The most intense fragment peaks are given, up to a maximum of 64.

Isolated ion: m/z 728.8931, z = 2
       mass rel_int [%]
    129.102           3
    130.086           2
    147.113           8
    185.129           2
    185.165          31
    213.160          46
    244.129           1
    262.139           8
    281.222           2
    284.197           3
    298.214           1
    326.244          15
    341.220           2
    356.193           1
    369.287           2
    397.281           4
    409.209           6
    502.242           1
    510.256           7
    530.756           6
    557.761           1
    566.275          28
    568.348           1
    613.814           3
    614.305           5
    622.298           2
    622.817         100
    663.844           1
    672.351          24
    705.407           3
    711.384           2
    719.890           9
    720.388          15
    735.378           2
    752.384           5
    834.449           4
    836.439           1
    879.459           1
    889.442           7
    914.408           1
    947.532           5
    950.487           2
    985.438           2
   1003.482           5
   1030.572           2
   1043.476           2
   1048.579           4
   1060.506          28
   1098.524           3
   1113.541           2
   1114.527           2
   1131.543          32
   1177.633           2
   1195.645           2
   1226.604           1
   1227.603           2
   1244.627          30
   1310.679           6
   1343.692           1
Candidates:
1) IVIAGNHELTFDK, probability 99%
Modified residues: none; Elemental formula: C66H105N17O20; Intensity explained: 96%; Precursor neutral mass: 1455.772 Da; Order not shown by the fragments: none
Identified fragments:
- y11++, 622.817
- b2, 213.160
- y10, 1131.543
- a2, 185.165
- y11, 1244.627
- y9, 1060.506
- y10++, 566.275
- y12++, 672.351
- b3, 326.244
- parent-H2O++ isotope, 720.388
- parent-H2O++, 719.890
- y2, 262.139
- y1, 147.113
- y4, 510.256
- y7, 889.442
- y3, 409.209
- b12, 1310.679
- y9++, 530.756
- b9, 947.532
- y8, 1003.482
- y11-NH3++, 614.305
- y6, 752.384
- b4, 397.281
- b8, 834.449
- b10, 1048.579
- y11-H2O++, 613.814
- y1-H2O, 129.102
- b7, 705.407
- int. VIA, 284.197
- y1-NH3, 130.086
- b11, 1195.645
- y11-NH3, 1227.603
- int. VIAG, 341.220
- y10-H2O, 1113.541
- b10-H2O, 1030.572
- a4, 369.287
- y10-NH3, 1114.527
- b11-H2O, 1177.633
- y9-NH3, 1043.476
- int. IA, 185.129
- y12, 1343.692
- y10-NH3++, 557.761
- y12-NH3++, 663.844
- y8++, 502.242
- y2-H2O, 244.129
- b6, 568.348
- int. IAGN, 356.193

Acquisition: Sample conditions: run type: standard. These are HCD spectra. These are synthetic peptides, not a digest.